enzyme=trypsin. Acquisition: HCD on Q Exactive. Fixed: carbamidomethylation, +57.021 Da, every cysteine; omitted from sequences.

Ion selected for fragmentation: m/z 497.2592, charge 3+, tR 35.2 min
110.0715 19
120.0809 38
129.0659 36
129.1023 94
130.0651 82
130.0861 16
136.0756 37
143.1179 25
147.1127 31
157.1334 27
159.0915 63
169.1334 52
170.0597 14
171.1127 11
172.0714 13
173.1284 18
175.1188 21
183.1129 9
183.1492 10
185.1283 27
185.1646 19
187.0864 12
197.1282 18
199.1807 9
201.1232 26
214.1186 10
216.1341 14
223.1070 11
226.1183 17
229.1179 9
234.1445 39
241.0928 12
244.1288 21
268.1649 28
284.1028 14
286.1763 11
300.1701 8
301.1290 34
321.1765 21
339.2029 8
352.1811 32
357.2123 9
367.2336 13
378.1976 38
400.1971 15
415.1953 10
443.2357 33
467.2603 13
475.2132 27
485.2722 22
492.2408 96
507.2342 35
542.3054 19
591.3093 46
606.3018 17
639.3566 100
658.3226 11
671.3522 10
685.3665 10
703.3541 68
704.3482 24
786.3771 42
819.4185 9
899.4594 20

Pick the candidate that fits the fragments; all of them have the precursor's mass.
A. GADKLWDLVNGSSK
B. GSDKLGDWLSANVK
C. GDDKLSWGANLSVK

A - GADKLWDLVNGSSK. Count the b and y ions that match: 12 for A, 2 for B and 1 for C.

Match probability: 99%
Peak identities: {"b2": 129.0659, "y1-H2O": 129.1023, "y1-NH3": 130.0861, "y1": 147.1127, "imm(W)": 159.0915, "y2-H2O": 216.1341, "y2": 234.1445, "y3": 321.1765, "internal DKL": 357.2123, "y4": 378.1976, "internal LWD": 415.1953, "b5-H2O": 467.2603, "y5-NH3": 475.2132, "b5": 485.2722, "y5": 492.2408, "y6": 591.3093, "b6": 671.3522, "b7": 786.3771, "y8": 819.4185, "b8": 899.4594}